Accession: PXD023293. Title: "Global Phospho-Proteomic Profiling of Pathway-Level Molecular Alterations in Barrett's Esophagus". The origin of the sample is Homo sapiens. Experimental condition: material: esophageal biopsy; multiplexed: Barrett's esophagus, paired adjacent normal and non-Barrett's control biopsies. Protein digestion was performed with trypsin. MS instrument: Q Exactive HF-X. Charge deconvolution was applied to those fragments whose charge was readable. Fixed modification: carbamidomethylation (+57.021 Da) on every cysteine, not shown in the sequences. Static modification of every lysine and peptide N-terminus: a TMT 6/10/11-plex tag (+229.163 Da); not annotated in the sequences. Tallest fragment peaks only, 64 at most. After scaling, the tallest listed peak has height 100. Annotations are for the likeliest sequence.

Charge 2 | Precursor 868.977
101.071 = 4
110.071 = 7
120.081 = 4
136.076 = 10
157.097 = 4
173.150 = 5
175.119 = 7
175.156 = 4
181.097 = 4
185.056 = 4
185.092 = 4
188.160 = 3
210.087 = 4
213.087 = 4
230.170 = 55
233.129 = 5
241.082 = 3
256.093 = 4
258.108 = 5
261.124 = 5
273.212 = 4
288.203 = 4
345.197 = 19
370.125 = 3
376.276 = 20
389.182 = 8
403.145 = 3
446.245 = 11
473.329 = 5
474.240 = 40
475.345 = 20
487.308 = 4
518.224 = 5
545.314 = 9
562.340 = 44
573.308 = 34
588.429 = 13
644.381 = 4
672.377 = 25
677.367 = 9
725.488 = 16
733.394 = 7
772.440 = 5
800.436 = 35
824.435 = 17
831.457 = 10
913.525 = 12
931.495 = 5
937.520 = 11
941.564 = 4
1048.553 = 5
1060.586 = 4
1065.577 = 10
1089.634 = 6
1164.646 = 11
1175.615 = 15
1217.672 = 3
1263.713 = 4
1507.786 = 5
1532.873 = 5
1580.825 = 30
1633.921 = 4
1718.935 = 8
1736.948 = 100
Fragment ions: 562.34 -> y3, 677.37 -> y4, 824.44 -> y5, 937.52 -> y6, 1065.58 -> y7, 1164.65 -> y8, 1263.71 -> y9, 345.20 -> b1, 474.24 -> b2, 573.31 -> b3, 672.38 -> b4, 800.44 -> b5, 913.53 -> b6, 1060.59 -> b7, 1175.62 -> b8, 1532.87 -> b9, 831.46 -> b10^2, 1048.55 -> y7-17, 446.25 -> a2, 545.31 -> a3, 644.38 -> a4, 772.44 -> a5, 1736.95 -> precursor, 487.31 -> KE internal, 101.07 -> Imm-Q, 120.08 -> Imm-F, 230.17 -> whole tag
Peptide candidates: {"DEVVQIFDKEG": "99%"}
Molecular formula: C72[13C]8H127N15[15N]2O25; Calculated monoisotopic mass: 1735.9398 Da; Explained intensity: 67%; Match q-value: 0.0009; Source protein: UMP-CMP kinase (CMPK1, P30085); Protein positions: 186-196; Protein's organism: Homo sapiens; Termini: one end was not made by the enzyme